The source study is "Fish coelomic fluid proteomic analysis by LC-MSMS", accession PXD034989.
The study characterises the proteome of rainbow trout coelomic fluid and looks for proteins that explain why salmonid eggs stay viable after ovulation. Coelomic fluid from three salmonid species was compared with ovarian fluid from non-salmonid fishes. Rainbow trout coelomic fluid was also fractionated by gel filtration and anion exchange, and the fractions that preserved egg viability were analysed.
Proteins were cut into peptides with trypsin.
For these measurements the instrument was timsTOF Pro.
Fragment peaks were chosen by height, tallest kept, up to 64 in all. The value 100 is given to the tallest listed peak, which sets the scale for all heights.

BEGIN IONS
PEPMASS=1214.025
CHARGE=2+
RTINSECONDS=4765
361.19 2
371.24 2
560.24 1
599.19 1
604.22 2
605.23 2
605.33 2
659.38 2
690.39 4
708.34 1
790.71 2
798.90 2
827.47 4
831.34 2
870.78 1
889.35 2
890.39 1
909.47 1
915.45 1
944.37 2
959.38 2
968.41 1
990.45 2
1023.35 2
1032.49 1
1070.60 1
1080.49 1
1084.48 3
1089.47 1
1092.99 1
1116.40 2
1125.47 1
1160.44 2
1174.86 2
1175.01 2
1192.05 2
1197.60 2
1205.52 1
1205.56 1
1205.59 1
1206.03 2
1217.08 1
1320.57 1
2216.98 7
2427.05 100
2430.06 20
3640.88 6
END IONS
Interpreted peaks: 361.19: y2 | 604.22: b7 | 708.34: y5-CH4SO | 831.34: b9 | 990.45: y7 | 1089.47: b11-H2O | 1205.52: p-NH3++ | 1320.57: y10 | 2427.05: p
Match: GSGETGDNIYLNTDFAM[+15.9949]TYWR
How sure: 90%
Mods: oxidation on M17 | Chemical formula: C106H151N27O37S | Calculated monoisotopic mass: 2426.0485 Da | Share of listed intensity explained: 55% | Order not shown by the fragments: G1-D7, N8-I9, Y10-L11, N12-D14, F15-Y19, W20-R21